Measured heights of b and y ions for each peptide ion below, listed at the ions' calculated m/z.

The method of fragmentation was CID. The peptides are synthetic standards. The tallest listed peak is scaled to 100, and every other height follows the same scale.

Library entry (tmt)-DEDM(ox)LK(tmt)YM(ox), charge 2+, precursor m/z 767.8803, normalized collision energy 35
589.267 4 b3
603.826 2 b6++
685.357 3 b7++
686.374 2 y3
736.302 100 b4
946.494 1 y5

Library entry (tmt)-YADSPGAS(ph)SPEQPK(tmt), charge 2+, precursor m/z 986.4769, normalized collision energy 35
376.276 29 y1
393.234 4 b1
464.271 5 b2
473.328 54 y2
541.260 2 y7++
576.779 3 y8++
579.298 100 b3
601.387 9 y3
605.289 3 y9++
653.816 3 y10++
666.330 36 b4
697.332 6 y11++
730.430 11 y4
754.845 5 y12++
763.382 11 b5
790.364 4 y13++
820.404 4 b6
827.482 25 y5
891.441 40 b7
914.514 42 y6
1058.439 4 b8
1081.513 3 y7
1145.471 3 b9
1209.571 22 y9
1242.524 5 b10
1306.624 16 y10
1371.567 6 b11
1393.656 16 y11
1499.625 15 b12
1579.720 2 y13
1596.678 3 b13

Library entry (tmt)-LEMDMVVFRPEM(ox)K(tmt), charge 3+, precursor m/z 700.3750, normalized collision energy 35
691.380 50 y9++
718.364 100 b4
749.406 25 y4
788.907 75 b11++
878.935 25 y12++

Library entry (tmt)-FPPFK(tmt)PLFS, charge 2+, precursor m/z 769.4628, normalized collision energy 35
377.239 51 b1
463.255 4 y4
474.291 3 b2
532.821 4 y7++
538.339 18 b5++
571.344 1 b3
581.347 87 y8++
586.865 2 b6++
643.407 20 b7++
716.941 39 b8++
718.413 3 b4
820.513 3 y5
967.581 3 y6
1064.634 10 y7
1075.670 5 b5
1161.687 100 y8

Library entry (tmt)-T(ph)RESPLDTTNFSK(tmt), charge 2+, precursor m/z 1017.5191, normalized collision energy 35
376.276 9 y1
411.184 3 b1
463.308 5 y2
567.285 2 b2
610.376 6 y3
696.328 4 b3
724.419 7 y4
783.360 3 b4
812.431 17 y12++
825.467 5 y5
880.413 2 b5
926.514 100 y6
993.497 13 b6
1041.541 6 y7
1108.524 39 b7
1251.678 18 y9
1338.710 10 y10
1424.662 1 b10
1467.753 2 y11
1571.730 1 b11
1623.854 5 y12

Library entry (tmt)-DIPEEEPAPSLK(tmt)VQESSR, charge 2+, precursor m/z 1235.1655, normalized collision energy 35
345.197 7 b1
349.183 1 y3
458.281 28 b2
478.226 2 y4
555.334 2 b3
606.284 4 y5
680.393 8 y10++
684.377 14 b4
705.353 7 y6
764.438 28 y12++
813.419 28 b5
828.960 9 y13++
882.993 2 b12++
893.481 14 y14++
942.462 47 b6
958.002 4 y15++
1006.529 68 y16++
1039.515 6 b7
1061.078 2 b15++
1062.610 95 y7
1104.594 1 b16++
1110.552 20 b8
1148.110 5 b17++
1175.695 5 y8
1262.727 4 y9
1294.636 2 b10
1359.779 50 y10
1407.720 3 b11
1430.816 7 y11
1527.869 100 y12
1656.912 22 y13
1764.978 5 b12
1785.954 10 y14
1864.047 4 b13
1914.997 3 y15
1992.105 2 b14

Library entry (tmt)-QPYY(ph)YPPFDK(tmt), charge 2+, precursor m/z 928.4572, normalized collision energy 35
358.229 65 b1
376.276 54 y1
416.742 2 y5++
491.303 9 y2
618.345 10 b3
638.371 5 y3
735.424 16 y4
749.846 12 y9++
832.477 100 y5
861.375 26 b4
995.540 31 y6
1024.438 61 b5
1121.491 7 b6
1218.543 1 b7
1238.570 8 y7
1365.612 6 b8
1401.633 21 y8
1480.639 54 b9
1498.686 94 y9

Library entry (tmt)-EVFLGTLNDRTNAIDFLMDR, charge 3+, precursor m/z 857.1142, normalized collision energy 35
359.213 6 b1
458.281 6 b2
534.270 2 y4
605.350 9 b3
676.343 24 y11++
681.339 45 y5
687.883 3 b10++
718.434 8 b4
733.856 2 y12++
738.406 2 b11++
775.455 5 b5
790.878 7 y13++
795.428 5 b12++
796.366 8 y6
830.946 6 b13++
847.420 2 y14++
876.503 4 b6
887.488 6 b14++
897.944 1 y15++
909.450 4 y7
926.455 7 y16++
945.002 100 b15++
980.487 4 y8
982.997 10 y17++
989.587 2 b7
1018.536 10 b16++
1056.531 8 y18++
1075.078 8 b17++
1094.530 3 y9
1103.630 2 b8
1106.065 6 y19++
1140.598 4 b18++
1195.578 5 y10
1198.112 34 b19++
1218.657 11 b9

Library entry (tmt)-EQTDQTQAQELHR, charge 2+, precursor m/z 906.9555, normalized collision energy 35
312.178 2 y2
359.213 11 b1
425.262 13 y3
487.271 10 b2
554.305 5 y4
555.786 1 y9++
588.319 8 b3
682.363 7 y5
703.346 100 b4
753.400 12 y6
819.900 9 b12++
831.405 10 b5
881.459 9 y7
932.452 5 b6
982.506 11 y8
1060.511 11 b7
1110.565 74 y9
1131.548 10 b8
1225.592 11 y10
1259.607 11 b9
1326.640 13 y11
1388.649 21 b10
1454.698 11 y12
1501.733 14 b11
1638.792 24 b12

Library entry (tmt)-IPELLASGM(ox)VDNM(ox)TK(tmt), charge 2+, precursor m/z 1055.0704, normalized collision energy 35
343.254 75 b1
376.276 25 y1
569.350 25 b3
682.434 50 b4
738.402 100 y4
795.518 75 b5
853.429 25 y5
866.555 75 b6
883.947 75 y14++
953.587 50 b7
1156.554 25 y8
1243.586 50 y9
1314.623 50 y10
1371.739 75 b11
1766.887 100 y14